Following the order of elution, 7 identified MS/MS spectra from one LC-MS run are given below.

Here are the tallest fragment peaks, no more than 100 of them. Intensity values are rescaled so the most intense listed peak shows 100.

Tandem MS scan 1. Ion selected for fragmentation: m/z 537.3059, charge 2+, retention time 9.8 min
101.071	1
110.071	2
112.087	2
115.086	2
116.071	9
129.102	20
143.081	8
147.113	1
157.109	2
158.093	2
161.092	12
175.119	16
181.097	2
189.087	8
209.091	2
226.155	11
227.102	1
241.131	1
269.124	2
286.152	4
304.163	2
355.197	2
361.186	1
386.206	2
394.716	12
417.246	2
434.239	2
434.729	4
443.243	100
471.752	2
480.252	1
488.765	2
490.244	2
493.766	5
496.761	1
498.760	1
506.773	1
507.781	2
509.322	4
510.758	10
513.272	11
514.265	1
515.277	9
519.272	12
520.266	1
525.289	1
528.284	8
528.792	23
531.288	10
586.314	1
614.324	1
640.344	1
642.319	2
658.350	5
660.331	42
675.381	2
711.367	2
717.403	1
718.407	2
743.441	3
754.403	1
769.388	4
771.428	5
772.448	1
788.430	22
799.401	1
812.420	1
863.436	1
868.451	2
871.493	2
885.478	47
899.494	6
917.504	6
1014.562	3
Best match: REIGTTIQR (prob. 90%)
Marked peaks: 101.071 (Imm-Q), 112.087 (Imm-R-17), 157.109 (y1-18), 158.093 (y1-17), 175.119 (y1), 269.124 (b2-17), 286.152 (b2), 528.792 (parent-17^2+), 640.344 (b6-18), 658.350 (b6), 675.381 (y6), 743.441 (a7), 754.403 (b7-17), 771.428 (b7), 871.493 (a8), 899.494 (b8), 917.504 (y8)

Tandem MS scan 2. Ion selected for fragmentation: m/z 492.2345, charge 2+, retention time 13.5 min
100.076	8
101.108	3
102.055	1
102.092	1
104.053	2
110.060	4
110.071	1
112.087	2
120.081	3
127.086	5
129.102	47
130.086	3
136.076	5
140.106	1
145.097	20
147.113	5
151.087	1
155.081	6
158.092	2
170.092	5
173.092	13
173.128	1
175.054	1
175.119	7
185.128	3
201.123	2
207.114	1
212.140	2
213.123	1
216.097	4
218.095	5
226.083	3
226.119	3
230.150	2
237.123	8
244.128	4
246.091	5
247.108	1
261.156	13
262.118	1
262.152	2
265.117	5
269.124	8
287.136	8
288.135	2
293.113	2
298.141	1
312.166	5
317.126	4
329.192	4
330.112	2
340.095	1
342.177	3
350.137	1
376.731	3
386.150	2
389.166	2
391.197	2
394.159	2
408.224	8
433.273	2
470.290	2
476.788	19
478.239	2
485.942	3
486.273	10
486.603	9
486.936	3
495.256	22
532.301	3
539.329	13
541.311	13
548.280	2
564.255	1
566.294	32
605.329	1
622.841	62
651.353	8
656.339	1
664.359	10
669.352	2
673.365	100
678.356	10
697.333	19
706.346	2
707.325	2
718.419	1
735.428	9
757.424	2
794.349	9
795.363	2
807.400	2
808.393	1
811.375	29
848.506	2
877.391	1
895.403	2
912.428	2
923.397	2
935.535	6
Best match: ATNMASFNK (prob. 99%)
Marked peaks: 101.108 (Imm-K), 104.053 (Imm-M), 120.081 (Imm-F), 129.102 (y1-18), 130.086 (y1-17), 145.097 (a2), 147.113 (y1), 155.081 (b2-18), 173.092 (b2), 244.128 (y2-17), 261.156 (y2), 269.124 (b3-18), 287.136 (b3), 317.126 (internal-NMA), 391.197 (y3-17), 408.224 (y3), 495.256 (y4), 548.280 (y5-18), 566.294 (y5), 697.333 (y6), 794.349 (y7-17), 811.375 (y7), 895.403 (y8-17), 912.428 (y8)

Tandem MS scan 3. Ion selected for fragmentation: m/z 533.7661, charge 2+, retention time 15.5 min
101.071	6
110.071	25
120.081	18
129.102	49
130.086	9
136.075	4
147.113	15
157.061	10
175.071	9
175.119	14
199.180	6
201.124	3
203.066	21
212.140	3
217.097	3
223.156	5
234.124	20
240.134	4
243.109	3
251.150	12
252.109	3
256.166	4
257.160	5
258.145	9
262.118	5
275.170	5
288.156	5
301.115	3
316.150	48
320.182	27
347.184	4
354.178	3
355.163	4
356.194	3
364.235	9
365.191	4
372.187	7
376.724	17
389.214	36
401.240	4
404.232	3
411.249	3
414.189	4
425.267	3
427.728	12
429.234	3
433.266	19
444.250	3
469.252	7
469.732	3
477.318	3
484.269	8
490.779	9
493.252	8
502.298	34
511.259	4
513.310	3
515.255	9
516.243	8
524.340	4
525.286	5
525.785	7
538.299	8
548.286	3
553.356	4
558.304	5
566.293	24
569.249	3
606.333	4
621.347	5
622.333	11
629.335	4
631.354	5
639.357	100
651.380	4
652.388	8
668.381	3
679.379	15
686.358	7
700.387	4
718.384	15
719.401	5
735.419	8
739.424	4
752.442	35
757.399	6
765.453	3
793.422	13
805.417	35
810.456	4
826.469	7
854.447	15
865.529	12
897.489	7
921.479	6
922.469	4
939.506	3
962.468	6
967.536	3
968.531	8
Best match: NFSSSNLAAR (prob. 90%)
Marked peaks: 120.081 (Imm-F), 175.119 (y1), 234.124 (a2), 262.118 (b2), 631.354 (y6), 718.384 (y7), 805.417 (y8)
Probable second peptide in the scan: SDLIHINQK/2 at m/z 534.30, with 147.113 (y1), 203.066 (b2), 275.170 (y2), 316.150 (b3), 389.214 (y3), 429.234 (b4), 502.298 (y4), 566.293 (b5), 639.357 (y5), 679.379 (b6), 752.442 (y6), 793.422 (b7), 865.529 (y7), 921.479 (b8)

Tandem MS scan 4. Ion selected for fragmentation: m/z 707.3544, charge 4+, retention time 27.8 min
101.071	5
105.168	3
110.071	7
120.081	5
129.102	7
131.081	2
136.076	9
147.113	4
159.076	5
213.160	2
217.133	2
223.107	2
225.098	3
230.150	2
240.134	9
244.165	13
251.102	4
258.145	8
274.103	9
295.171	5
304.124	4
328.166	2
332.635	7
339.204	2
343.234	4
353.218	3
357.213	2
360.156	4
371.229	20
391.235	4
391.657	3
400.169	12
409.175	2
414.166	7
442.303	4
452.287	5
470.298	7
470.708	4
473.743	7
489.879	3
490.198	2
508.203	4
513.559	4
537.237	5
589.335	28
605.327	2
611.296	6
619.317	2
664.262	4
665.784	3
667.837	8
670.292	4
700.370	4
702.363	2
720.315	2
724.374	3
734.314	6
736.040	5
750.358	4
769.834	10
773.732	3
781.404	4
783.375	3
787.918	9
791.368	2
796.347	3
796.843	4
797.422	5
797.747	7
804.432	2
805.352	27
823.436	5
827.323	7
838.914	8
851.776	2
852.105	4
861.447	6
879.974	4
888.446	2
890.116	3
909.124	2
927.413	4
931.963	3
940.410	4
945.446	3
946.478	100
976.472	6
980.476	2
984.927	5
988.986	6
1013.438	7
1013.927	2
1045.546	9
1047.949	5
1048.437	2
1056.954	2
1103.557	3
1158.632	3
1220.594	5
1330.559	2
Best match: TGDYAITKNSVDNLLNSTNRSEASQK (prob. 99%)
Marked peaks: 101.071 (Imm-Q), 129.102 (y1-18), 131.081 (a2), 136.076 (Imm-Y), 147.113 (y1), 159.076 (b2), 258.145 (y2-17), 274.103 (b3), 343.234 (internal-ITK), 490.198 (b5-18), 508.203 (b5), 611.296 (y11^2+), 667.837 (y12^2+), 702.363 (y19^3+), 724.374 (y13^2+), 736.040 (y20^3+), 773.732 (y21^3+), 781.404 (y14^2+), 797.422 (y22^3+), 838.914 (y15^2+), 851.776 (y23^3+), 852.105 (y23^3+ 13C), 888.446 (y16^2+), 890.116 (y24^3+), 909.124 (y25^3+), 931.963 (y17^2+), 980.476 (y18-17^2+), 988.986 (y18^2+), 1103.557 (y20^2+)
Probable second peptide in the scan: HSHMNGYLFNEHAAPFDGSQPTFPK/4 at m/z 708.08, with 225.098 (b2), 244.165 (y2), 391.235 (y3), 589.335 (y5), 664.262 (b6), 827.323 (b7), 861.447 (y8), 940.410 (b8), 976.472 (y9), 1220.594 (y11), 1330.559 (b11)

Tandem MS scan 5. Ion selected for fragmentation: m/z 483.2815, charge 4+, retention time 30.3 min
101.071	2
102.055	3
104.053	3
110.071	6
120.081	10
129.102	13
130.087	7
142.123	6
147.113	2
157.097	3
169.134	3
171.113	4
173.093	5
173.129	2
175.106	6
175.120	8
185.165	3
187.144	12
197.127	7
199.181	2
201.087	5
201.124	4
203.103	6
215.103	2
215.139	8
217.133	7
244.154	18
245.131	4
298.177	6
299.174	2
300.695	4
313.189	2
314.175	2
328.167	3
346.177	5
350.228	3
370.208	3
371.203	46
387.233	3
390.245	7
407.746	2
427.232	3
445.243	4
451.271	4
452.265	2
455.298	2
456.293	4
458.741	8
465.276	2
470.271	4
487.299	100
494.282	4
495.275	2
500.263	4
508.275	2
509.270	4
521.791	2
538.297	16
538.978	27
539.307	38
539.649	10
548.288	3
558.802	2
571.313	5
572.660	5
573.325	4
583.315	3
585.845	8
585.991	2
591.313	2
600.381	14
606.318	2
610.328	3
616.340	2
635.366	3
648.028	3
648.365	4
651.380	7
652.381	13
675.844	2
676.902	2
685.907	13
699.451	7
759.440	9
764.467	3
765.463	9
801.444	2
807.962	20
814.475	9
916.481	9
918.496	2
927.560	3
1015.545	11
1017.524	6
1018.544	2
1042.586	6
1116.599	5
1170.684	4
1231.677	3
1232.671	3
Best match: ITTPFTVKDIDVLPSKR (prob. 99%)
Marked peaks: 120.081 (Imm-F), 173.129 (internal-TV-28), 175.106 (internal-TT-28), 175.120 (y1), 187.144 (a2), 197.127 (b2-18), 201.124 (internal-TV), 203.103 (internal-TT), 215.103 (internal-DV), 215.139 (b2), 244.154 (y4^2+), 298.177 (b3-18), 300.695 (y5^2+), 313.189 (internal-PSK), 328.167 (internal-TPF-18), 346.177 (internal-TPF), 350.228 (y6^2+), 390.245 (y3), 407.746 (y7^2+), 445.243 (internal-PFTV), 470.271 (y4-17), 487.299 (y4), 521.791 (y9^2+), 538.978 (y14^3+), 539.307 (y14^3+ 13C), 572.660 (y15^3+), 585.845 (y10^2+), 585.991 (b16^3+), 600.381 (y5), 616.340 (b11^2+), 676.902 (y12-18^2+), 685.907 (y12^2+), 699.451 (y6), 759.440 (y13^2+), 807.962 (y14^2+), 814.475 (y7), 927.560 (y8), 1042.586 (y9), 1170.684 (y10), 1231.677 (b11), 1232.671 (b11 13C)

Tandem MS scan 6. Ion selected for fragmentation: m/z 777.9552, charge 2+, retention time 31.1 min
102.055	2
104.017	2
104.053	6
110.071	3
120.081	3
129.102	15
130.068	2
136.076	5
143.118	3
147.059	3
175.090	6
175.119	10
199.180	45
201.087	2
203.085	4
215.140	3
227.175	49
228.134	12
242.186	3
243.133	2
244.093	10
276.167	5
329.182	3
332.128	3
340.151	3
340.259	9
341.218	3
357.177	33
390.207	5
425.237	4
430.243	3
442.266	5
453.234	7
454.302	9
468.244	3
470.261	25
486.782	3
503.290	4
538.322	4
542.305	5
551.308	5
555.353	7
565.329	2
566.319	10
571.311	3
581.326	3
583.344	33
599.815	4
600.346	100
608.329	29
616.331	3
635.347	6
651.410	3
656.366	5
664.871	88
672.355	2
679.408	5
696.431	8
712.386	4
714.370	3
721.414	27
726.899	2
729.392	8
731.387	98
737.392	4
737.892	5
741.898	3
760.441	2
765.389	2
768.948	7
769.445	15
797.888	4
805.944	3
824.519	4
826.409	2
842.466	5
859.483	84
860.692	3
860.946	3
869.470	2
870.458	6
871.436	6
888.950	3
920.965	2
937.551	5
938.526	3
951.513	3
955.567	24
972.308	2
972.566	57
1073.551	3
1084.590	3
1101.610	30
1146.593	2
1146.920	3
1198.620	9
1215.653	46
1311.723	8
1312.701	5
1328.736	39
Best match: IILNELKMPLNTR (prob. 99%)
Marked peaks: 102.055 (Imm-E), 104.053 (Imm-M), 175.119 (y1), 199.180 (a2), 215.140 (internal-EL-28), 227.175 (b2), 228.134 (internal-LN), 242.186 (internal-LK), 243.133 (internal-EL), 244.093 (internal-NE), 276.167 (y2), 329.182 (internal-LNT), 340.259 (b3), 341.218 (internal-ILN), 357.177 (internal-LNE), 390.207 (y3), 430.243 (y7^2+), 454.302 (b4), 470.261 (internal-ILNE), 486.782 (y8^2+), 503.290 (y4), 542.305 (y9-18^2+), 551.308 (y9^2+), 555.353 (a5), 565.329 (b5-18), 566.319 (b5-17), 583.344 (b5), 599.815 (y10-17^2+), 600.346 (y5), 608.329 (y10^2+), 664.871 (y11^2+), 679.408 (b6-17), 696.431 (b6), 721.414 (y12^2+), 731.387 (y6), 768.948 (parent-18^2+), 769.445 (parent-17^2+), 824.519 (b7), 859.483 (y7), 937.551 (b8-18), 955.567 (b8), 972.566 (y8), 1084.590 (y9-17), 1101.610 (y9), 1198.620 (y10-17), 1215.653 (y10), 1328.736 (y11)

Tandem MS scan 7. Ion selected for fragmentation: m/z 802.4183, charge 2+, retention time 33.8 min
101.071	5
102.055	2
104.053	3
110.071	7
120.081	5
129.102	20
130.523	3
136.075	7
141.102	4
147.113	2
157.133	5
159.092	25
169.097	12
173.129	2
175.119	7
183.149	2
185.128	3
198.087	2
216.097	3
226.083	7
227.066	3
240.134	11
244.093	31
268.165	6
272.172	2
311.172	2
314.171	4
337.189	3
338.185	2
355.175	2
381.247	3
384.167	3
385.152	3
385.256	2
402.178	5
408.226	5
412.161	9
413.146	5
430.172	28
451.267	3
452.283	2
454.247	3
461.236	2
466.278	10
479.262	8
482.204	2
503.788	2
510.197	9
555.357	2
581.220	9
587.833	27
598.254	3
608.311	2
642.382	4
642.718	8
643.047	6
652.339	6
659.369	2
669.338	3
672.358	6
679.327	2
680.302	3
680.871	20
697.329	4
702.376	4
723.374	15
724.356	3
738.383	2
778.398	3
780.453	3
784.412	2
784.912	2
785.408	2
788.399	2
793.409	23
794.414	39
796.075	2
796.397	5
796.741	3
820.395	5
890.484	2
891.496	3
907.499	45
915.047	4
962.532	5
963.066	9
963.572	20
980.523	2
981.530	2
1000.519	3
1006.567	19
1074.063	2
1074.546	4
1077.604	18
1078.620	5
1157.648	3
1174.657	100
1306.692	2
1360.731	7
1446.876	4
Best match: QDWPAVIAAADKYR (prob. 99%)
Marked peaks: 101.071 (a1), 136.075 (Imm-Y), 141.102 (internal-PA-28), 157.133 (internal-IA-28), 159.092 (Imm-W), 169.097 (internal-PA), 175.119 (y1), 185.128 (internal-IA), 216.097 (a2), 226.083 (b2-18), 227.066 (b2-17), 244.093 (b2), 268.165 (internal-PAV), 338.185 (y2), 355.175 (internal-WPA), 381.247 (internal-PAVI), 402.178 (a3), 412.161 (b3-18), 413.146 (b3-17), 430.172 (b3), 452.283 (internal-PAVIA), 454.247 (internal-WPAV), 466.278 (y3), 503.788 (y9^2+), 510.197 (b4-17), 587.833 (y11^2+), 652.339 (y5), 669.338 (a6), 672.358 (y12-17^2+), 680.302 (b6-17), 680.871 (y12^2+), 697.329 (b6), 723.374 (y6), 738.383 (y13^2+), 793.409 (parent-18^2+), 794.414 (y7), 907.499 (y8), 1006.567 (y9), 1077.604 (y10), 1174.657 (y11), 1360.731 (y12)

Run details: The biological material was derived from Akkermansia muciniphila ATCC BAA-835. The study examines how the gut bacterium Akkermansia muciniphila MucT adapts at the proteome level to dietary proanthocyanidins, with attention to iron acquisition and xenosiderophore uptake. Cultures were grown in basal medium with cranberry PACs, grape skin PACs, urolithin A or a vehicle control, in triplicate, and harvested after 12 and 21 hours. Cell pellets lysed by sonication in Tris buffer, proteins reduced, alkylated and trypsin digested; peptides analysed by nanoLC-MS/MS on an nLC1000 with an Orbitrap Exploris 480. The sample: strain: MucT (ATCC BAA-835); material: cells; medium: basal medium; treatment: vehicle control; time: 12 h. Cleaved with trypsin. Acquired on Orbitrap Exploris 480 with HCD.